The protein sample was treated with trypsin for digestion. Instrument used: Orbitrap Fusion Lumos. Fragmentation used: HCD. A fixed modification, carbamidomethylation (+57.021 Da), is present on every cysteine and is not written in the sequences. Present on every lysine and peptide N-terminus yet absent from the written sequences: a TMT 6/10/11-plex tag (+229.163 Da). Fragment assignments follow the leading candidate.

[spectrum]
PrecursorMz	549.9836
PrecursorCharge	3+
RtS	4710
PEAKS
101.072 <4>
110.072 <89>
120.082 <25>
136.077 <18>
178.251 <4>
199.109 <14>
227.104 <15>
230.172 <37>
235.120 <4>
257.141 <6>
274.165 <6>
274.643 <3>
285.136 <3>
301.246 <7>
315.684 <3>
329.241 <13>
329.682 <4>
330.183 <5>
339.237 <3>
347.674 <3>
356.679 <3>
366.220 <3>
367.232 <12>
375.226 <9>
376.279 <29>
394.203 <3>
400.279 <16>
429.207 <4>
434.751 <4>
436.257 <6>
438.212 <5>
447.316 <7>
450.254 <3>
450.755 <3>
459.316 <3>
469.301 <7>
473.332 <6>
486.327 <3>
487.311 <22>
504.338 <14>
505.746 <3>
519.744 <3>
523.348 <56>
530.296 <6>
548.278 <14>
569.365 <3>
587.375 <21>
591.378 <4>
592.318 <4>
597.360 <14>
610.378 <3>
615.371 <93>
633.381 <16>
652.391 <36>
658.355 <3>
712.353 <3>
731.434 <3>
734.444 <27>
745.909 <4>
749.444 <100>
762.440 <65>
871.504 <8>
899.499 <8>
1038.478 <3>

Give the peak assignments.
376.28 (y1 +K); 523.35 (y2 +F); 652.39 (y3 +E); 749.44 (y4 +P); 375.23 (y4++); 329.24 (b1 +V); 400.28 (b2 +A); 487.31 (b3 +S); 615.37 (b4 +Q); 762.44 (b5 +F); 899.50 (b6 +H); 450.25 (b6++); 731.43 (y4-H2O); 366.22 (y4-H2O++); 434.75 (y5-H2O++); 469.30 (b3-H2O); 597.36 (b4-H2O); 301.25 (a1); 459.32 (a3); 587.38 (a4); 734.44 (a5); 871.50 (a6); 199.11 (internal PE-CO); 227.10 (internal PE); 235.12 (internal HP); 257.14 (internal FH-CO); 285.14 (internal FH); 101.07 (imm Q); 110.07 (imm H); 120.08 (imm F); 230.17 (intact tag); 450.76 (b6++ isotope)

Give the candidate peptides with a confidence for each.
* VASQFHPEFK, 99%